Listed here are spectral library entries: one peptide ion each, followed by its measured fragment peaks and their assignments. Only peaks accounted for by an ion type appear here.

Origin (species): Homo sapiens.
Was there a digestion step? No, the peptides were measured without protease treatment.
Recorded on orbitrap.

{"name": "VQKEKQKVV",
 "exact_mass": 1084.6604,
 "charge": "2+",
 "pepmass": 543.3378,
 "peak_mz": [84.045, 84.081, 101.072, 200.139, 211.107, 217.154, 228.133, 426.258, 429.767, 484.798, 485.290, 493.803, 730.442, 852.503, 858.547, 869.513, 950.570],
 "h": [74, 409, 51, 49, 171, 46, 307, 79, 1000, 361, 309, 56, 80, 177, 289, 399, 375],
 "assignment": ["imm. E-H2O", "imm. K-NH3", "imm. Q", "a2", "b2-NH3", "y2", "b2", "b7-H2O 2+", "y7 2+", "b8 2+", "y8-NH3 2+", "y8 2+", "y6", "b7-NH3", "y7", "b7", "b8-H2O"]}
ID confidence: 0.98

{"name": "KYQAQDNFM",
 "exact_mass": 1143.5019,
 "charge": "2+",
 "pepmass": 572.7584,
 "peak_mz": [84.044, 84.081, 87.055, 88.040, 101.071, 101.107, 104.053, 120.081, 136.076, 150.058, 200.102, 230.076, 274.154, 292.130, 292.165, 297.127, 328.158, 358.137, 402.213, 403.197, 420.225, 491.260, 602.287, 619.317, 717.314, 734.344, 831.356, 848.387],
 "h": [95, 346, 32, 32, 77, 36, 191, 1000, 282, 376, 78, 28, 17, 26, 76, 164, 27, 30, 42, 23, 161, 79, 31, 50, 24, 127, 107, 315],
 "assignment": ["imm. Q-NH3", "imm. K-NH3", "imm. N", "imm. D", "imm. Q", "a1", "imm. M", "imm. F", "imm. Y", "y1", "internal QA", "internal DN", "b2-H2O", "internal YQ", "b2", "y2", "internal QAQ", "internal QDN", "b3-H2O", "b3-NH3", "b3", "b4", "b5-NH3", "b5", "b6-NH3", "b6", "b7-NH3", "b7"]}
ID confidence: 0.99